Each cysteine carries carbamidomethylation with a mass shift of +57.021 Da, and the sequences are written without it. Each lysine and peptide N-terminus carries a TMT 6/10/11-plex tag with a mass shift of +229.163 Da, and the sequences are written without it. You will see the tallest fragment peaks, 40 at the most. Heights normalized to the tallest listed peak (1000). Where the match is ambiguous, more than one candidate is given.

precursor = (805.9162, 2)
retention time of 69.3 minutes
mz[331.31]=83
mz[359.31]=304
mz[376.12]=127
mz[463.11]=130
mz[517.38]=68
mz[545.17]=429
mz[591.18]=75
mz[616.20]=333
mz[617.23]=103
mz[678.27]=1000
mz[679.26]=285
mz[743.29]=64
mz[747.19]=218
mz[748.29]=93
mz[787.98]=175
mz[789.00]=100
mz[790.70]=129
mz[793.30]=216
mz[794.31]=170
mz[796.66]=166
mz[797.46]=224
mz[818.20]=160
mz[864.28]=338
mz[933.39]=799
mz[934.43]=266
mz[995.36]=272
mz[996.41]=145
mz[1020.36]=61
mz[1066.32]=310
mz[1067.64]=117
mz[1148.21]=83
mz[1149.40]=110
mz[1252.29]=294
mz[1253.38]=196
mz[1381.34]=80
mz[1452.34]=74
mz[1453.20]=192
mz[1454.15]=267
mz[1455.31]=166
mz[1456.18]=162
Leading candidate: EWAMADSQSK
Certainty: secure
Molecular formula: C64[13C]8H113N15[15N]2O22S | Calculated monoisotopic mass: 1609.8176 Da | Explained intensity: 75% | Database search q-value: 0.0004 | Protein: Amyloid beta precursor like protein 1 (Aplp1, Q03157)
Peak assignments:
mz[331.31]=83 = ?
mz[359.31]=304 = b1
mz[376.12]=127 = y1
mz[463.11]=130 = y2
mz[517.38]=68 = a2
mz[545.17]=429 = b2
mz[591.18]=75 = y3
mz[616.20]=333 = b3
mz[617.23]=103 = b3 M+1
mz[678.27]=1000 = y4
mz[679.26]=285 = y4 M+1
mz[743.29]=64 = ?
mz[747.19]=218 = b4
mz[748.29]=93 = b4 M+1
mz[787.98]=175 = ?
mz[789.00]=100 = ?
mz[790.70]=129 = ?
mz[793.30]=216 = y5
mz[794.31]=170 = ?
mz[796.66]=166 = precursor-18^2
mz[797.46]=224 = ?
mz[818.20]=160 = b5
mz[864.28]=338 = y6
mz[933.39]=799 = b6
mz[934.43]=266 = b6 M+1
mz[995.36]=272 = y7
mz[996.41]=145 = y7 M+1
mz[1020.36]=61 = b7
mz[1066.32]=310 = y8
mz[1067.64]=117 = ?
mz[1148.21]=83 = b8
mz[1149.40]=110 = ?
mz[1252.29]=294 = y9
mz[1253.38]=196 = y9 M+1
mz[1381.34]=80 = ?
mz[1452.34]=74 = ?
mz[1453.20]=192 = ?
mz[1454.15]=267 = ?
mz[1455.31]=166 = ?
mz[1456.18]=162 = ?

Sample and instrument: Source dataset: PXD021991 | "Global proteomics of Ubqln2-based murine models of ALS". Species listed for the study: Homo sapiens and Mus musculus. Conditions of this sample: material: hippocampus; tmt channels: Ubqln2 knockout and wild type littermates mixed; method: TMT10-plex SPS-MS3, Orbitrap Fusion; fraction: 5. Digestion was done with trypsin. Fragmentation used: CID. Low-resolution MS/MS; allow 0.5 m/z on fragment masses.